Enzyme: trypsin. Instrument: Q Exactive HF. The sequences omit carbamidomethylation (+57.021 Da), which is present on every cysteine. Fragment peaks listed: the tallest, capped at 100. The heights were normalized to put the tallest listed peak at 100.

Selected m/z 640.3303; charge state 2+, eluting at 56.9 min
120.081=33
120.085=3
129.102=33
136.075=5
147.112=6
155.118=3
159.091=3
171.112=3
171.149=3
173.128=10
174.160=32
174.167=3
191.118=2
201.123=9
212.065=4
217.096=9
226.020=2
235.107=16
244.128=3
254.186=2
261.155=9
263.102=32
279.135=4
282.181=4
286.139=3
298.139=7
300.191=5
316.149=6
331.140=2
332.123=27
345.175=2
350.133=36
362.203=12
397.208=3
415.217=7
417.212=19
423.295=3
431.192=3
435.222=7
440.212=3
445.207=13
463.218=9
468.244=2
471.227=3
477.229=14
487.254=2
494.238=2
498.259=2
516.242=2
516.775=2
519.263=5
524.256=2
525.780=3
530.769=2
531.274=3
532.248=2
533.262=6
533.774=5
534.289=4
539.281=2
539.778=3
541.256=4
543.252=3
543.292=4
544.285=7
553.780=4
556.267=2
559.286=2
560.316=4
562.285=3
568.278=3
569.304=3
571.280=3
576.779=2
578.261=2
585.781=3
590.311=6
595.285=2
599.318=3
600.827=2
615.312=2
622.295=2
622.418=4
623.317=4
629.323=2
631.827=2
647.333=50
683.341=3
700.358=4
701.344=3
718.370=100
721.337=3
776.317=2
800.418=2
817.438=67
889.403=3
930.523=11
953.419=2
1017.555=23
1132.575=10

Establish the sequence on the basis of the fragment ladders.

Neutral precursor mass: 1278.646 Da, from m/z 640.3303 at charge 2+.

The y-ion series, read from the C-terminus, with a start of 19.018 (water plus a proton):
y1 147.112: +128.094 = K
y2 261.155: +114.043 = N
y3 362.203: +101.048 = T
y4 477.229: +115.026 = D
y5 590.311: +113.082 = L/I
y6 647.333: +57.022 = G
y7 718.370: +71.037 = A
y8 817.438: +99.068 = V
y9 930.523: +113.085 = L/I
y10 1017.555: +87.032 = S
y11 1132.575: +115.020 = D
Final y -> MH+: 147.08 = F

b series read N-terminus first; origin at a proton (1.007):
b2 263.102: +262.095 = maybe D + F, or M + M; order not shown
b3 350.133: +87.031 = S
b4 463.218: +113.085 = L/I
b5 562.285: +99.067 = V

FDSLVAGLDTNK matches; calculated mass 1278.646 Da. The masses do not tell L from I, so that choice is not read from the ladders.

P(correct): 0.99
Peaks accounted for: 120.081 (imm F) | 129.102 (y1-H2O) | 147.112 (y1) | 171.112 (internal VA) | 173.128 (internal SL-CO) | 201.123 (internal SL) | 235.107 (a2) | 244.128 (y2-NH3) | 261.155 (y2) | 263.102 (b2) | 282.181 (internal SLV-H2O) | 286.139 (internal GLD) | 298.139 (internal DSL-H2O) | 300.191 (internal SLV) | 316.149 (internal DSL) | 332.123 (b3-H2O) | 345.175 (y3-NH3) | 350.133 (b3) | 362.203 (y3) | 415.217 (internal DSLV) | 435.222 (a4) | 445.207 (b4-H2O) | 463.218 (b4) | 477.229 (y4) | 534.289 (a5) | 562.285 (b5) | 590.311 (y5) | 615.312 (b6-H2O) | 629.323 (y6-H2O) | 647.333 (y6) | 700.358 (y7-H2O) | 701.344 (y7-NH3) | 718.370 (y7) | 800.418 (y8-NH3) | 817.438 (y8) | 930.523 (y9) | 1017.555 (y10) | 1132.575 (y11)